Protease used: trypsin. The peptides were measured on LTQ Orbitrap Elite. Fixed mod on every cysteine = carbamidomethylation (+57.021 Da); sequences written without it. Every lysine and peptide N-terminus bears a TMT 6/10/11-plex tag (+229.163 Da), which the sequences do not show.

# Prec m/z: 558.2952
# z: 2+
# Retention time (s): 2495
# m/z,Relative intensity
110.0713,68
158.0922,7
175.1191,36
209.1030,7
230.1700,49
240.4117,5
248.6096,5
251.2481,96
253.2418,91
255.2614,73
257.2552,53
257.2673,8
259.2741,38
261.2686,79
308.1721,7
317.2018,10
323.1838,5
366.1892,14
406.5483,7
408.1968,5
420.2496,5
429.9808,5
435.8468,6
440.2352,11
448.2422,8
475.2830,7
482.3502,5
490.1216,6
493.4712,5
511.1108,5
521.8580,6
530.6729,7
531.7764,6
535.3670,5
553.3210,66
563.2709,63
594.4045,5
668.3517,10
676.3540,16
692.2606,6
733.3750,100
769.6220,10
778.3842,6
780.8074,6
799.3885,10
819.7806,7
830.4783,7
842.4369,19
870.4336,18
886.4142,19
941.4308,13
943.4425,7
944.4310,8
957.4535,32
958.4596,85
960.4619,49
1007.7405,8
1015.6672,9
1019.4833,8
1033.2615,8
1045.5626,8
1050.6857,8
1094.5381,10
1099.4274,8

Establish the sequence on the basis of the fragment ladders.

The precursor ion at m/z 558.2952 carries charge 2+, so its neutral mass is 1114.576 Da.

y-ion ladder, read starting at the C-terminus, from H2O plus a proton (19.018):
y1 175.1191: +156.1013 = R
y(n) 440.2352: +265.1161 = a gap (could be H + Q, in either order)
y(n) 553.3210: +113.0858 = L/I
y(n) 668.3517: +115.0307 = D
y(n) 799.3885: +131.0368 = M
Delta (MH+ - last y): 316.19 = S with the terminal +229.16

b-ion ladder, read starting at the N-terminus, from a single proton (1.007):
b1 317.2018: +316.1945 = S with the terminal +229.16
b2 448.2422: +131.0404 = M
b3 563.2709: +115.0287 = D
b4 676.3540: +113.0831 = L/I
b5 733.3750: +57.0210 = G
b6 870.4336: +137.0586 = H
Delta mass, final b ion to full peptide (MH+ minus water): 227.14 = a gap (could be A + R, or L/I + N, or Q + V, in either order)

Joining the ladders at b 870.4336 and y 175.1191: 71.04 = A

So the match is SMDLGHAR, and its mass works out to 1114.576 Da. The masses do not tell L from I, so that choice is not read from the ladders.

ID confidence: very strong, 99%
What each peak is:
110.0713,Imm-H
158.0922,y1-NH3+
175.1191,y1+
230.1700,whole tag
308.1721,internal-LGH
317.2018,b1+
366.1892,y3-NH3+
420.2496,a2+
440.2352,y4+
448.2422,b2+
553.3210,y5+
563.2709,b3+
668.3517,y6+
676.3540,b4+
733.3750,b5+
799.3885,y7+
842.4369,a6+
870.4336,b6+